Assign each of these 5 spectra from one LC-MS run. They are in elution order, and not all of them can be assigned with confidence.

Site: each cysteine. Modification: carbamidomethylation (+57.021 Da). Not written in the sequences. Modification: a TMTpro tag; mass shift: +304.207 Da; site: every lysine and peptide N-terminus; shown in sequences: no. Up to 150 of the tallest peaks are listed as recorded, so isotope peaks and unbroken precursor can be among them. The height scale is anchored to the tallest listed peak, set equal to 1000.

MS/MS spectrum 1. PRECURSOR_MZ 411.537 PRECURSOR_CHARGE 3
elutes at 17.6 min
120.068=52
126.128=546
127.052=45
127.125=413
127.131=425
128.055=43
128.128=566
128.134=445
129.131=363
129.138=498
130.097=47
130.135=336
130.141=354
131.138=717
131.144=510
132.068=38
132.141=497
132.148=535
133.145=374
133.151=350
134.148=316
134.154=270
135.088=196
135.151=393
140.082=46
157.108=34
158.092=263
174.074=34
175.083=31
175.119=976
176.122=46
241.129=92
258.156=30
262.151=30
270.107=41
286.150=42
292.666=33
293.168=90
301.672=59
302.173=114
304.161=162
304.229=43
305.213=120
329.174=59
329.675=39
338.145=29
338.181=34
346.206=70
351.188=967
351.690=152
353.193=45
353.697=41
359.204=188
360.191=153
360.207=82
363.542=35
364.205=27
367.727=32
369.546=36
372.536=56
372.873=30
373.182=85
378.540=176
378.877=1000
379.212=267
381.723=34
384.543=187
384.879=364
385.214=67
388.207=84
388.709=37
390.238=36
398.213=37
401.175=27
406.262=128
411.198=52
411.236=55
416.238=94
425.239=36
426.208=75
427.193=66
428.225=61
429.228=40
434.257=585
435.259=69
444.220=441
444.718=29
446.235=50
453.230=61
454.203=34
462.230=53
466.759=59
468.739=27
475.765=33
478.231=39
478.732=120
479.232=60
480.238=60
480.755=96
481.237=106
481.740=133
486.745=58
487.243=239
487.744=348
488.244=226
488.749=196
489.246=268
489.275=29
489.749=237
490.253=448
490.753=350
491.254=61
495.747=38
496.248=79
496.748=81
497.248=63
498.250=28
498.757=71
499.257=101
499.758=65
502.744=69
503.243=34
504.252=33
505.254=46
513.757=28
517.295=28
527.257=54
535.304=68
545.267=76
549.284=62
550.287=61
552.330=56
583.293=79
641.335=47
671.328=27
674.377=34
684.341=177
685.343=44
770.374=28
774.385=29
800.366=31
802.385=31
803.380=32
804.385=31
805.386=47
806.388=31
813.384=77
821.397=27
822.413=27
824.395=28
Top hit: ETRAS[Phospho]ER (confidence 0.90)
Modified residues: phosphorylation on S5
Elemental formula: C40[13C]7H83N14[15N]2O20P
Taxon: Homo sapiens
Peak labels:
175.119 → y1
304.161 → y2
434.257 → b1
535.304 → b2
346.206 → b3++
381.723 → b4++
157.108 → y1-H2O
158.092 → y1-NH3
286.150 → y2-H2O
373.182 → y3-H3PO4
444.220 → y4-H3PO4
351.188 → y6-H3PO4++
517.295 → b2-H2O
674.377 → b3-NH3
416.238 → b5-H3PO4++
480.755 → b6-H3PO4++
406.262 → a1
378.877 → prec-H3PO4+++
258.156 → TR internal
305.213 → intact tag
126.128 → tag reporter
127.125 → tag reporter
127.131 → tag reporter
128.128 → tag reporter
128.134 → tag reporter
129.131 → tag reporter
129.138 → tag reporter
130.135 → tag reporter
130.141 → tag reporter
131.138 → tag reporter
131.144 → tag reporter
132.141 → tag reporter
132.148 → tag reporter
133.145 → tag reporter
133.151 → tag reporter
134.148 → tag reporter
134.154 → tag reporter
135.151 → tag reporter
176.122 → y1 isotope
351.690 → y6-H3PO4++ isotope
379.212 → prec-H3PO4+++ isotope
435.259 → b1 isotope

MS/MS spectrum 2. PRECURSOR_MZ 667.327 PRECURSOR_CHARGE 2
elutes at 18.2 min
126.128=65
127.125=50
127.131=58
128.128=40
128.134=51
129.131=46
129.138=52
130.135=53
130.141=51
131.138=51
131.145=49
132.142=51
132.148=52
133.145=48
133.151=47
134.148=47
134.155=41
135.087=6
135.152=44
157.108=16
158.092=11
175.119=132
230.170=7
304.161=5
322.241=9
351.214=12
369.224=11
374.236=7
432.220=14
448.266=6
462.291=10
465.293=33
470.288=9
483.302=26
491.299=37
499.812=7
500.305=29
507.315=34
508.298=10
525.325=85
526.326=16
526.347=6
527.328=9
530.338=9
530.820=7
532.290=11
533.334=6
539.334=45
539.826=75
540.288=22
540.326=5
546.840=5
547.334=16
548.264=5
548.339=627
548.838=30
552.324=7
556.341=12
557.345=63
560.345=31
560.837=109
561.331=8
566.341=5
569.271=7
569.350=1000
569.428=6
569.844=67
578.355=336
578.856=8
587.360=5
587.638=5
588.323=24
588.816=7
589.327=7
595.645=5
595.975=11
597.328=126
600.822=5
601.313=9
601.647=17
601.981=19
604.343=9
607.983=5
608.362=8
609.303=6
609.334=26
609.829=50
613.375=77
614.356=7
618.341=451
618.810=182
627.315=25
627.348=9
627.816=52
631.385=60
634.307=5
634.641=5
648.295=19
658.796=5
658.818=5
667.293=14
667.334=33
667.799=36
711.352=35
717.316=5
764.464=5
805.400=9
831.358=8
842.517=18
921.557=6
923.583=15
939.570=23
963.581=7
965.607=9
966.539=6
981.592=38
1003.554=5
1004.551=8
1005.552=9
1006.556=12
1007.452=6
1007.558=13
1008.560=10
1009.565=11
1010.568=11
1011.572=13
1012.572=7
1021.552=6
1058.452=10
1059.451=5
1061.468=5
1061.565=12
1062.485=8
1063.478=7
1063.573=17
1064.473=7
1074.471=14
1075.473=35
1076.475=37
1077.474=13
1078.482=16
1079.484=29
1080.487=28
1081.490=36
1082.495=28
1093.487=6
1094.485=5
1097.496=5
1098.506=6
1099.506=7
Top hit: not identified

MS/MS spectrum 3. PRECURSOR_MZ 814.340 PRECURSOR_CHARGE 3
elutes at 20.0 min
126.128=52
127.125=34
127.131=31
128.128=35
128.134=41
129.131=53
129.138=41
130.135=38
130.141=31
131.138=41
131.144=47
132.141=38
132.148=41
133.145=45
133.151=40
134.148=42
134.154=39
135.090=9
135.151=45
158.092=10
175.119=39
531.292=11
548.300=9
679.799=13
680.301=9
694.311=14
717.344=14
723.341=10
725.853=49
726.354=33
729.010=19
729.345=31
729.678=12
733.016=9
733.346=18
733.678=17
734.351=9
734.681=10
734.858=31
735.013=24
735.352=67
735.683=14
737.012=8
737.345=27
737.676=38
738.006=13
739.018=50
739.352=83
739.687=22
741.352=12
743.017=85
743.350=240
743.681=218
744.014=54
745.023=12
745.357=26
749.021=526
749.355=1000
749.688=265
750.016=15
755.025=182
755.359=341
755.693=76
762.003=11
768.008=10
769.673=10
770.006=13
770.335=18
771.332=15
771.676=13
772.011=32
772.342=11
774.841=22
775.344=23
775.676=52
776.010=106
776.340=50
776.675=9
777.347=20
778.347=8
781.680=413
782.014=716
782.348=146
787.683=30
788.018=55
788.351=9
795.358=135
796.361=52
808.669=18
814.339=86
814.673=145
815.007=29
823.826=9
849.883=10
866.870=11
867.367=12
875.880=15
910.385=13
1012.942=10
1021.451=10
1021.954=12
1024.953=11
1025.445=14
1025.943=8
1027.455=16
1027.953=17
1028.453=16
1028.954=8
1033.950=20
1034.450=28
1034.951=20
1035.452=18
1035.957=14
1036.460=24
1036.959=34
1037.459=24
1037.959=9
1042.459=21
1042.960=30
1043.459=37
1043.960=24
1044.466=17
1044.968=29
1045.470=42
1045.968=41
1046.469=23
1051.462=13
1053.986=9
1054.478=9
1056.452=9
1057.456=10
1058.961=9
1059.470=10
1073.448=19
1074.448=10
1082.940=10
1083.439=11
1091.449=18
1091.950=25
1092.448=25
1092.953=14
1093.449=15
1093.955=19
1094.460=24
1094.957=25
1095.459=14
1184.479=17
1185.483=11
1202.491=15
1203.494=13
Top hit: S[Phospho]SSRGGS[Phospho]REYDTGGGSSSSR (confidence 0.25); or SS[Phospho]SRGGS[Phospho]REYDTGGGSSSSR (confidence 0.15); or SSS[Phospho]RGGS[Phospho]REYDTGGGSSSSR (confidence 0.15); or S[Phospho]S[Phospho]SRGGSREYDTGGGSSSSR (confidence 0.15); or none of these (confidence 0.30)
Peak labels (top candidate):
175.119 → y1
694.311 → y8
795.358 → y9
910.385 → y10
1073.448 → y11
1202.491 → y12
679.799 → y13++
823.826 → b11++
158.092 → y1-NH3
1184.479 → y12-H2O
548.300 → b3-H3PO4
774.841 → b11-H3PO4++
781.680 → prec-H3PO4+++
808.669 → prec-NH3+++
814.339 → prec+++
126.128 → tag reporter
127.125 → tag reporter
127.131 → tag reporter
128.128 → tag reporter
128.134 → tag reporter
129.131 → tag reporter
129.138 → tag reporter
130.135 → tag reporter
130.141 → tag reporter
131.138 → tag reporter
131.144 → tag reporter
132.141 → tag reporter
132.148 → tag reporter
133.145 → tag reporter
133.151 → tag reporter
134.148 → tag reporter
134.154 → tag reporter
135.151 → tag reporter
680.301 → y13++ isotope
775.344 → b11-H3PO4++ isotope
782.014 → prec-H3PO4+++ isotope
782.348 → prec-H3PO4+++ 2nd isotope
796.361 → y9 isotope
814.673 → prec+++ isotope
815.007 → prec+++ 2nd isotope
1074.448 → y11 isotope
1185.483 → y12-H2O isotope
1203.494 → y12 isotope

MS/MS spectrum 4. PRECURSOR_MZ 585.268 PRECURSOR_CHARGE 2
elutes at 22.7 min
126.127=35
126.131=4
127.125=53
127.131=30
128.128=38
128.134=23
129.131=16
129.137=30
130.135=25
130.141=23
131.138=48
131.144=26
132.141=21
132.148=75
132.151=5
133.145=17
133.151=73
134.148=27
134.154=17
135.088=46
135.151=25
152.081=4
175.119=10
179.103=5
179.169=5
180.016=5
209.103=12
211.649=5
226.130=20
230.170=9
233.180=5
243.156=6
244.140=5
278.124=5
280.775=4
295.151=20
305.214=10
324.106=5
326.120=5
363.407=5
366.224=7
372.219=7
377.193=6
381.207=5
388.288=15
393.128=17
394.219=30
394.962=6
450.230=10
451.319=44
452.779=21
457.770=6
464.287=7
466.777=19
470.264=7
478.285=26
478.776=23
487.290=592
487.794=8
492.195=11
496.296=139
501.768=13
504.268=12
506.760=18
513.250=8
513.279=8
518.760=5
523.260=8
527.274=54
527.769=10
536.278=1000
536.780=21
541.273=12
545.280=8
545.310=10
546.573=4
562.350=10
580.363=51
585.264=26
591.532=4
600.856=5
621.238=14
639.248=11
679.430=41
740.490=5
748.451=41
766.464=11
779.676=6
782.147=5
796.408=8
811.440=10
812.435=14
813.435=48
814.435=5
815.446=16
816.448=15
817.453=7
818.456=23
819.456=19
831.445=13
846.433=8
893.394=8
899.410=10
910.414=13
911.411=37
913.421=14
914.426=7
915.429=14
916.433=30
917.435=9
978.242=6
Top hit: no reliable match

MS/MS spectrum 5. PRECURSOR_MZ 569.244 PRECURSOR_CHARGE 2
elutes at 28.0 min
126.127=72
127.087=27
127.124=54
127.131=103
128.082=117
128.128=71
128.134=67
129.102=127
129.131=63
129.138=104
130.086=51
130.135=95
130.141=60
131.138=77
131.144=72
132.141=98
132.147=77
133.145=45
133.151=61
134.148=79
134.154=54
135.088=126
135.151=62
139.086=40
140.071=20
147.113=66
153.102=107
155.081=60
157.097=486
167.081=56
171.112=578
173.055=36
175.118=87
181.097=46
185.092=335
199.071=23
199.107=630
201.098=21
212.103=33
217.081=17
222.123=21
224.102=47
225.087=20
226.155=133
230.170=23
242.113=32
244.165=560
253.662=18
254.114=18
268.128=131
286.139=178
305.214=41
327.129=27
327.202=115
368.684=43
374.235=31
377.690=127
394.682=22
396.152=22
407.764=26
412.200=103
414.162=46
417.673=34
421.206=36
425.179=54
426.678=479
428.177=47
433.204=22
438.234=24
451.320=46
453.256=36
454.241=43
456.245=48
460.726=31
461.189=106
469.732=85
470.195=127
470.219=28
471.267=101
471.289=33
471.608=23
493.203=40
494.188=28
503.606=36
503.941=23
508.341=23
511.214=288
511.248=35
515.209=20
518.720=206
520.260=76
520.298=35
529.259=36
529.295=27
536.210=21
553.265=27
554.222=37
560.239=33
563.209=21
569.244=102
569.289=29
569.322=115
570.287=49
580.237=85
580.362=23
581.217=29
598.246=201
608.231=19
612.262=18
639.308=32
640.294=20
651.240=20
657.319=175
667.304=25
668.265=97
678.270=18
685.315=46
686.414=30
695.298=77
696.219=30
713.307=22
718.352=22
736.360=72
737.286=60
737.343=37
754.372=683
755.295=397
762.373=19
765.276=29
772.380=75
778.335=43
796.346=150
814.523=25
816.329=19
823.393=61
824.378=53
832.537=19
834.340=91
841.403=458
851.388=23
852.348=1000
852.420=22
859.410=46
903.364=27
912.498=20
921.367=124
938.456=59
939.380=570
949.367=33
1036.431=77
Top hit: no peptide assigned

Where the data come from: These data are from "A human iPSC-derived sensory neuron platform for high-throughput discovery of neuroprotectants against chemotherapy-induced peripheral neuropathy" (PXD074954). The sample derives from Homo sapiens. Recorded for this sample: run type: fraction series; extract: Fe-NTA phosphopeptide enrichment; fraction: 17. Digestion: trypsin. Spectra were acquired by HCD fragmentation; the instrument was Orbitrap Ascend.